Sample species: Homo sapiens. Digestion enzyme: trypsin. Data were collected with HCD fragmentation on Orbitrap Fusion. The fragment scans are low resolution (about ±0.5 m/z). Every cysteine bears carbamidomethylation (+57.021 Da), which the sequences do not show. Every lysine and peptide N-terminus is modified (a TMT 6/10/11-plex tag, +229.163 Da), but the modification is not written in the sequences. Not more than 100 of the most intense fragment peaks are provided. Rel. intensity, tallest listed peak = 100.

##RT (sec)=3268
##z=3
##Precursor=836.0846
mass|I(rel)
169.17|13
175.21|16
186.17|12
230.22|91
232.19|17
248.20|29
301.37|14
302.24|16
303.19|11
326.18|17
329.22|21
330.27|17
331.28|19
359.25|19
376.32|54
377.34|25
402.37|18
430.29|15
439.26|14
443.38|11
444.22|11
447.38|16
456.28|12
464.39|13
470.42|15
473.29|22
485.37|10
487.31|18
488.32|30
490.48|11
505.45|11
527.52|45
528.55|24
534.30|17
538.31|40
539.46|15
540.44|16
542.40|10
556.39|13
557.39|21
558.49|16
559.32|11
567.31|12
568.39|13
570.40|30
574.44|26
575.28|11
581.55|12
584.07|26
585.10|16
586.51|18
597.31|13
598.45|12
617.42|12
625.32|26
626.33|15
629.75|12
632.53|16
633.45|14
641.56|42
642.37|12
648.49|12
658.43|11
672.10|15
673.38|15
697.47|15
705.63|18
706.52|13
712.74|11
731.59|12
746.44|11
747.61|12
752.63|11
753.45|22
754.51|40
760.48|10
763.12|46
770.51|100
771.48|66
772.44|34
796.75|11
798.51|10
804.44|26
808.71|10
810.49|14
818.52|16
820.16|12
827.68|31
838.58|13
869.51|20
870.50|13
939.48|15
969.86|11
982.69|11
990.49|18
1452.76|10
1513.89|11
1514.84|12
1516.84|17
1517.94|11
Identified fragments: y1 (175.21), y2 (232.19), y6 (574.44), y7 (673.38), y8 (770.51), y9 (869.51), y10 (982.69), b1 (359.25), b2 (488.32), b3 (625.32), b4 (753.45), b5 (810.49), b6 (939.48), b7++ (527.52), b8++ (584.07), b9++ (641.56), b11++ (763.12), y6-H2O (556.39), a1 (331.28), y6 13C (575.28), y9 13C (870.50)
Best match: EEHQGENLDENLVPVAAAEGR (high, 99%)
Molecular formula: C102[13C]4H169N30[15N]O39
Error: +0.8 ppm
Bond coverage: 16 of 20
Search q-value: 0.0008
Protein match: E3 ubiquitin-protein ligase AMFR (AMFR, Q9UKV5)
Species: Homo sapiens
Observed mass: 2505.232 Da